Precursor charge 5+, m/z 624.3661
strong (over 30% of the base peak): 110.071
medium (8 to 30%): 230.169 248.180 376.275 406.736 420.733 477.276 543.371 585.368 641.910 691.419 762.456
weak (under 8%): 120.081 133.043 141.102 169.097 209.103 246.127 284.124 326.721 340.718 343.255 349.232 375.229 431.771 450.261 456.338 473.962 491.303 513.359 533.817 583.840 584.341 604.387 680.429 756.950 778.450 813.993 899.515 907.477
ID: [TMT6plex]-LVAQGSPPLK[TMT6plex]EWQSLAGPHSSK[TMT6plex]L, probability 60%; else [TMT6plex]-LLGLYK[TMT6plex]FPQVSYSSSLPSLSDK[TMT6plex] with an M+1 precursor, probability 15%; else other, probability 25%
The evidence is split between these peptides.
Marked peaks for the first candidate: 778.450 is y17 3+, 343.255 is b1, 513.359 is b3, 680.429 is b5-H2O, 110.071 is immonium H, 230.169 is tag ion

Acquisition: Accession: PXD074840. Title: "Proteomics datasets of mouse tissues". The specimen is from Mus musculus. The digestion used trypsin. Acquired on Orbitrap Exploris 240 with HCD.